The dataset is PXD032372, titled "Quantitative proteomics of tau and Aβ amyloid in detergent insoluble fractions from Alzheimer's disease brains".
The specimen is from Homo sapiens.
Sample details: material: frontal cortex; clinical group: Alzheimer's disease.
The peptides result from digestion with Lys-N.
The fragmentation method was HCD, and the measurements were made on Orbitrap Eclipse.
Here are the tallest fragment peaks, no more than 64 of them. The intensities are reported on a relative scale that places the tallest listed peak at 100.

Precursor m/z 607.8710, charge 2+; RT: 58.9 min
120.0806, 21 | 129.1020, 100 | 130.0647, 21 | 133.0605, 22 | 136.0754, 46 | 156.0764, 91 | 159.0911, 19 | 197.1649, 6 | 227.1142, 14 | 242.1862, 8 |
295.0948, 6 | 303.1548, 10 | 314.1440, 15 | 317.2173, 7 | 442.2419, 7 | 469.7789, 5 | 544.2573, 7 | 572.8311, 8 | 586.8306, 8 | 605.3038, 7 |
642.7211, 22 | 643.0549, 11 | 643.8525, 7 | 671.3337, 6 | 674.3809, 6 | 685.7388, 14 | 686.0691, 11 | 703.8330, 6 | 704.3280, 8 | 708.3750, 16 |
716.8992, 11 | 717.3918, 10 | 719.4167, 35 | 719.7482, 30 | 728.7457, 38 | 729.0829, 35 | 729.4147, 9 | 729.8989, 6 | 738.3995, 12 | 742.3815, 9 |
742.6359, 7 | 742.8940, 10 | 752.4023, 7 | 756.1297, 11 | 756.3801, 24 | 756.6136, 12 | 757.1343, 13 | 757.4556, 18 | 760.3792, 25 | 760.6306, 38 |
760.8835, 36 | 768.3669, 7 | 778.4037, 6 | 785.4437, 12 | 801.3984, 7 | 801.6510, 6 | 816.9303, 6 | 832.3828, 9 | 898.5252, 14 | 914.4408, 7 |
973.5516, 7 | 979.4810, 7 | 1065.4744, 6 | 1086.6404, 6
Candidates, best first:
* KLLEATELKGI	0.90
Molecular formula: C55H99N13O17
Mass error: -0.6 ppm
Matched intensity: 5%
Backbone bonds with an ion: 4 of 10
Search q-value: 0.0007
Precursor neutral mass: 1213.727 Da
Residues whose order the peaks leave open: L3-E7, K9-I11
Peak assignments:
120.0806, 21 (n/a) | 129.1020, 100 (n/a) | 130.0647, 21 (n/a) | 133.0605, 22 (n/a) | 136.0754, 46 (n/a) | 156.0764, 91 (n/a) | 159.0911, 19 (n/a) | 197.1649, 6 (n/a) | 227.1142, 14 (n/a) | 242.1862, 8 (b2) |
295.0948, 6 (n/a) | 303.1548, 10 (n/a) | 314.1440, 15 (n/a) | 317.2173, 7 (y3) | 442.2419, 7 (n/a) | 469.7789, 5 (n/a) | 544.2573, 7 (n/a) | 572.8311, 8 (n/a) | 586.8306, 8 (n/a) | 605.3038, 7 (n/a) |
642.7211, 22 (n/a) | 643.0549, 11 (n/a) | 643.8525, 7 (n/a) | 671.3337, 6 (n/a) | 674.3809, 6 (n/a) | 685.7388, 14 (n/a) | 686.0691, 11 (n/a) | 703.8330, 6 (n/a) | 704.3280, 8 (n/a) | 708.3750, 16 (n/a) |
716.8992, 11 (n/a) | 717.3918, 10 (n/a) | 719.4167, 35 (n/a) | 719.7482, 30 (n/a) | 728.7457, 38 (n/a) | 729.0829, 35 (n/a) | 729.4147, 9 (n/a) | 729.8989, 6 (n/a) | 738.3995, 12 (n/a) | 742.3815, 9 (n/a) |
742.6359, 7 (n/a) | 742.8940, 10 (n/a) | 752.4023, 7 (n/a) | 756.1297, 11 (n/a) | 756.3801, 24 (n/a) | 756.6136, 12 (n/a) | 757.1343, 13 (n/a) | 757.4556, 18 (n/a) | 760.3792, 25 (n/a) | 760.6306, 38 (n/a) |
760.8835, 36 (n/a) | 768.3669, 7 (n/a) | 778.4037, 6 (n/a) | 785.4437, 12 (b7) | 801.3984, 7 (n/a) | 801.6510, 6 (n/a) | 816.9303, 6 (n/a) | 832.3828, 9 (n/a) | 898.5252, 14 (b8) | 914.4408, 7 (n/a) |
973.5516, 7 (y9) | 979.4810, 7 (n/a) | 1065.4744, 6 (n/a) | 1086.6404, 6 (y10)